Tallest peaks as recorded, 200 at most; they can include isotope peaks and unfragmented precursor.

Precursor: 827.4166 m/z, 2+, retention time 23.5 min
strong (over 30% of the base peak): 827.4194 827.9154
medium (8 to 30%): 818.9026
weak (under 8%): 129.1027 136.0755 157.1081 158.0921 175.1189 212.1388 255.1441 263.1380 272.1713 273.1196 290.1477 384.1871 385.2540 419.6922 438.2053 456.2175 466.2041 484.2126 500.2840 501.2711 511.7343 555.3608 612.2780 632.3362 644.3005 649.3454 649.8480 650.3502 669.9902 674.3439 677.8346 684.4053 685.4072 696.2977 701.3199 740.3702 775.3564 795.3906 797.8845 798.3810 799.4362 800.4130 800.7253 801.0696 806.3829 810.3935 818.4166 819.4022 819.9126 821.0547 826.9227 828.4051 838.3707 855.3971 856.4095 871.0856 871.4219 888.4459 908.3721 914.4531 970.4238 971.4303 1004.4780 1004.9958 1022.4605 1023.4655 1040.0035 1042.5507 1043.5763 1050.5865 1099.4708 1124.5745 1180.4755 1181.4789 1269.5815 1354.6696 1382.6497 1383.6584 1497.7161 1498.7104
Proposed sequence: RYYEKDDEAVLPR, confident
Mods: none
Theoretical neutral mass: 1652.8158 Da
Precursor error: +1.7 ppm
Intensity explained: 79%
Bonds covered: 9 of 12
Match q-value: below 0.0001
Source protein: Dihydroxy-acid dehydratase (ilvD, Q0RAS3)
Protein positions: 233-245
Taxon: Frankia alni
Precursor neutral mass: 1652.819 Da
Ions assigned: parent++ 827.4194, parent++ iso1 827.9154, parent-NH3++ 818.9026, parent-NH3++ iso1 819.4022, y1 175.1189, y6 684.4053, y7 799.4362, b7 970.4238, b6 855.3971, y2-NH3 255.1441, parent-H2O++ 818.4166, y5 555.3608, y12 1497.7161, b4 612.2780, y2 272.1713, b11 1382.6497, b6-NH3++ 419.6922, y1-H2O 157.1081, y9 1042.5507, b11 iso1 1383.6584, b6-NH3 838.3707, y8 914.4531, b3-NH3 466.2041, b7 iso1 971.4303, y6 iso1 685.4072, b8 1099.4708, y12 iso1 1498.7104, a11 1354.6696, b10 1269.5815, y1-NH3 158.0921, imm. Y 136.0755, y3 385.2540, b5 740.3702

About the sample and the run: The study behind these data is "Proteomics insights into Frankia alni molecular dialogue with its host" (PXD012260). Sampled organism(s): Frankia alni ACN14a. Recorded for this sample: strain: ACN14a. Cleaved with trypsin. Acquisition was done on Q Exactive.